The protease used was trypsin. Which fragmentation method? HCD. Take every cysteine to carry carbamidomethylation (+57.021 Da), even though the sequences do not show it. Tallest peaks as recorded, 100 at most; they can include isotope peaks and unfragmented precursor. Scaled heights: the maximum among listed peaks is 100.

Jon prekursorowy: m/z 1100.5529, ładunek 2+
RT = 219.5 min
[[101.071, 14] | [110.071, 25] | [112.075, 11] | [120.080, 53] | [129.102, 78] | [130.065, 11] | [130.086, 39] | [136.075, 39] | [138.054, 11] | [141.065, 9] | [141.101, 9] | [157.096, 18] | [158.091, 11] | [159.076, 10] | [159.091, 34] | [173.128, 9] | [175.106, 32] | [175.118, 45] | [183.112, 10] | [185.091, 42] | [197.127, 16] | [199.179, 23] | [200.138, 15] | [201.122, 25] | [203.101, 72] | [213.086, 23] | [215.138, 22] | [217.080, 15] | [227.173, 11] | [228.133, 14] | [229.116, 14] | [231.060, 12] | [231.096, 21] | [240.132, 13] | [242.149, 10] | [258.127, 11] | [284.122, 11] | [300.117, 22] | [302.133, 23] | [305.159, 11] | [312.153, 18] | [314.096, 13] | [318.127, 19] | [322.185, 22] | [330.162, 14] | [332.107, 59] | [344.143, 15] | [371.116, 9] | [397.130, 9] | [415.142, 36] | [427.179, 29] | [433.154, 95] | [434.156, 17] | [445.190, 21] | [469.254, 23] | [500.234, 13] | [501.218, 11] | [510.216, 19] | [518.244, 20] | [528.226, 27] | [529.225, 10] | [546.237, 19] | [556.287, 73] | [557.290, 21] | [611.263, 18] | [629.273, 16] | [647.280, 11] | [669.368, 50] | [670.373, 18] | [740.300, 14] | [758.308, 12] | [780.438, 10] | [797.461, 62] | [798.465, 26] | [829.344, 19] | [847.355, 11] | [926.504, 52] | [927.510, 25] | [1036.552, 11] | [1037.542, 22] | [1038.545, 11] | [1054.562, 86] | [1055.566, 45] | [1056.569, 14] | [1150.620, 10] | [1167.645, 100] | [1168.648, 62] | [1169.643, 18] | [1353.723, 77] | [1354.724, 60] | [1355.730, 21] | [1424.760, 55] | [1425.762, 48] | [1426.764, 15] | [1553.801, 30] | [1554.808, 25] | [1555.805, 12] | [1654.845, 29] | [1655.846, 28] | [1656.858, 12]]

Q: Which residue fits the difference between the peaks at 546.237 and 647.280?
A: Gap: 101.043 | Match: threonine (T) | Residue mass: 101.048

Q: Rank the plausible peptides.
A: TTDDLTEAWLQEKLSFFR - high

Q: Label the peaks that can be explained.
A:
y1	175.118
y2	322.185
y3	469.254
y4	556.287
y5	669.368
y6	797.461
y7	926.504
y8	1054.562
y9	1167.645
y10	1353.723
y11	1424.760
y12	1553.801
y13	1654.845
b2	203.101
b3	318.127
b4	433.154
b5	546.237
b6	647.280
b8	847.355
y1-NH3	158.091
y2-NH3	305.159
y6-NH3	780.438
y8-H2O	1036.552
y8-NH3	1037.542
y9-NH3	1150.620
b2-H2O	185.091
b3-H2O	300.117
b4-H2O	415.142
b5-H2O	528.226
b6-H2O	629.273
b7-H2O	758.308
b8-H2O	829.344
a2	175.106
a5	518.244
internal LS-CO	173.128
internal LS-H2O	183.112
internal LT-H2O	197.127
internal LS	201.122
internal TE-H2O	213.086
internal LT	215.138
internal TD	217.080
internal DL	229.116
internal DD	231.060
internal TE	231.096
internal LQ	242.149
internal TEA-H2O	284.122
internal TEA	302.133
internal DLT-H2O	312.153
internal TDD-H2O	314.096
internal DLT	330.162
internal TDD	332.107
internal DDL	344.143
internal TDDL	445.190
imm(Q)	101.071
imm(F)	120.080
imm(W)	159.091
b4 iso1	434.156
b5-H2O iso1	529.225
y4 iso1	557.290
y5 iso1	670.373
y6 iso1	798.465
y7 iso1	927.510
y8-NH3 iso1	1038.545
y8 iso1	1055.566
y8 iso2	1056.569
y9 iso1	1168.648
y9 iso2	1169.643
y10 iso1	1354.724
y10 iso2	1355.730
y11 iso1	1425.762
y11 iso2	1426.764
y12 iso1	1554.808
y12 iso2	1555.805
y13 iso1	1655.846
y13 iso2	1656.858

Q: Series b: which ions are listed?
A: b2, b3, b4, b5, b6 and b8.

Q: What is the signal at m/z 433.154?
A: At m/z 433.154: b4, corresponding to the first 4 residues (TTDD), charge 1+.

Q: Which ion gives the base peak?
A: The peak at m/z 1167.645 belongs to y9, i.e. the last 9 residues (LQEKLSFFR), charge 1+.

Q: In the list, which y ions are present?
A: y1, y2, y3, y4, y5, y6, y7, y8, y9, y10, y11, y12 and y13.